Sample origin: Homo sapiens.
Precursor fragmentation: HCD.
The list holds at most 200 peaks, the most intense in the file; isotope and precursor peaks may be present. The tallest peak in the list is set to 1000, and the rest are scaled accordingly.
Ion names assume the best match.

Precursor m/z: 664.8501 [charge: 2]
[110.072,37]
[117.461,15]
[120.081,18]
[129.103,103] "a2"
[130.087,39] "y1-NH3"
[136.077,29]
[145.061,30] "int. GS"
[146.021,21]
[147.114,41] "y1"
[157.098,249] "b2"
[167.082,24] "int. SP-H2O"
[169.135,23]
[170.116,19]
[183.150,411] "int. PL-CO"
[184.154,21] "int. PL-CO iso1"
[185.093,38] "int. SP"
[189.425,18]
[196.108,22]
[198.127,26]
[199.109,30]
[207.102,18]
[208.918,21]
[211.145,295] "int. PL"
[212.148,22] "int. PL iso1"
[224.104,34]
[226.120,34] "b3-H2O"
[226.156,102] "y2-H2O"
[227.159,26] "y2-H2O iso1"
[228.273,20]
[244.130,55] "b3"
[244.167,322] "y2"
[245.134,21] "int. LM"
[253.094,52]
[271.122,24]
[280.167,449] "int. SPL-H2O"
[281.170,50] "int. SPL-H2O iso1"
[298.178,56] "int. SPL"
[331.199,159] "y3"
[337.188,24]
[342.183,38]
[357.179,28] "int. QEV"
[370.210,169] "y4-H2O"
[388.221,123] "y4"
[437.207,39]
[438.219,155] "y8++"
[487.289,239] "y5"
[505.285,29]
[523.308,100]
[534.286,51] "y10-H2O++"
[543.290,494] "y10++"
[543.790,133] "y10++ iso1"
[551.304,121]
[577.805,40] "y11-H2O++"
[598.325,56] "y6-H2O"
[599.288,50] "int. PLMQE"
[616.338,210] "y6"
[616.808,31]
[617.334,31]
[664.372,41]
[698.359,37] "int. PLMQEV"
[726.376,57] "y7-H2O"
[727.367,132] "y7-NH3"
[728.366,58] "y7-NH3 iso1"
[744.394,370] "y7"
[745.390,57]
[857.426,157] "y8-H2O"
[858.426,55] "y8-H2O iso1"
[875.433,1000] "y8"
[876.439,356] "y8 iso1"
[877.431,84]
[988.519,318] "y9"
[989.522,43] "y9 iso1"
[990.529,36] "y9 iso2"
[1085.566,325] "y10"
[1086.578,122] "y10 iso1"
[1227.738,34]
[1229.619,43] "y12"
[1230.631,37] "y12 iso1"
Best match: VGSPLMQEVGSPK
ID confidence: 99%
Close rivals: none close
Error: +3.8 ppm; Explained intensity: 88%; Backbone bonds with an ion: 12 of 12; Taxon: Homo sapiens